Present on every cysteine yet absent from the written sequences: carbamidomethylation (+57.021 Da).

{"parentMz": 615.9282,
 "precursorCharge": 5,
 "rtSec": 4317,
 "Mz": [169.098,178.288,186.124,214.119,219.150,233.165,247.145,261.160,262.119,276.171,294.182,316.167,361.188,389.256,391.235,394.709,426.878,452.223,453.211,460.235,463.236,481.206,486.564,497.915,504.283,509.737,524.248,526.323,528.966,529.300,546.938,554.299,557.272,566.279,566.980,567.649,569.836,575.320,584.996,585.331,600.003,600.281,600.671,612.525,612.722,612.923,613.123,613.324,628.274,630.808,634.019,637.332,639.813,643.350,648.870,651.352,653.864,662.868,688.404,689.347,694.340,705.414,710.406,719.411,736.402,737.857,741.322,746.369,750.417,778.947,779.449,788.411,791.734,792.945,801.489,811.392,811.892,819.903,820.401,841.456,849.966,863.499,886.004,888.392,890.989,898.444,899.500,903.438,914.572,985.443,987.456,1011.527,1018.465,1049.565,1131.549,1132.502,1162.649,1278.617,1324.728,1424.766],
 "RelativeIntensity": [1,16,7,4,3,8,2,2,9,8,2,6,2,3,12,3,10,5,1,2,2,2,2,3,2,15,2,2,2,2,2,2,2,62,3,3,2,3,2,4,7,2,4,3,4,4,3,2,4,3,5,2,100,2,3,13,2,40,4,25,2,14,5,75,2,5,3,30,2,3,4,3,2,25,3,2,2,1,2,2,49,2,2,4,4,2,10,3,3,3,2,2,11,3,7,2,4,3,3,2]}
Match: FKLDALLIHSGELFNVFLDDHPYPFK (prob. 0.99)
PTMs: none; Share of listed intensity explained: 84%; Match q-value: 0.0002; Taxon: Escherichia coli; Order taken from the database: F1-K2, G11-E12, F25-K26
Peak identities: 639.813 y10++; 719.411 b13++; 566.279 y9++; 849.966 b15++; 662.868 b12++; 746.369 y12++; 689.347 y11++; 792.945 b14++; 509.737 y8++; 651.352 y5; 391.235 y3; 1018.465 y8; 426.878 y10+++; 899.500 b16++; 262.119 internal FN; 233.165 internal LF-CO; 276.171 b2; 600.003 b16+++; 186.124 b3-H2O++; 1131.549 y9; 452.223 y7++; 737.857 y12-NH3++; 710.406 b13-H2O++; 612.722 p-NH3^5 isotope; 688.404 b6; 612.923 p-NH3^5 2nd isotope; 890.989 b16-NH3++; 214.119 internal NV; 1278.617 y10; 903.438 y7; 497.915 y12+++; 566.980 b15+++; 612.525 p-NH3^5; 630.808 y10-H2O++; 914.572 b8; 219.150 internal VF-CO; 394.709 y6++; 575.320 b5; 1324.728 b12; 788.411 y6; 613.123 p-NH3^5 3rd isotope; 389.256 b3; 801.489 b7; 361.188 internal FNV; 261.160 internal LF; 546.938 y13+++; 554.299 y4; 504.283 b4; 557.272 y9-H2O++; 529.300 b14+++ isotope; 820.401 y13++ isotope; 526.323 b9++; 811.892 y13-NH3++ isotope; 481.206 internal LDDH; 653.864 b12-H2O++; 294.182 y2; 811.392 y13-NH3++; 569.836 b10++; 247.145 internal VF; 528.966 b14+++; 819.903 y13++

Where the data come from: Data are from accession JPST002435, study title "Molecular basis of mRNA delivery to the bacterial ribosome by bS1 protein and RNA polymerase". Species: Escherichia coli. Whole-cell cross-linking of E. coli, RpoB pull-down, digestion, peptide size-exclusion chromatography fractionation; LC-MS/MS on Orbitrap Fusion Lumos. The protease here was trypsin. Peptides were fragmented with HCD and the spectra were recorded on Orbitrap Fusion Lumos.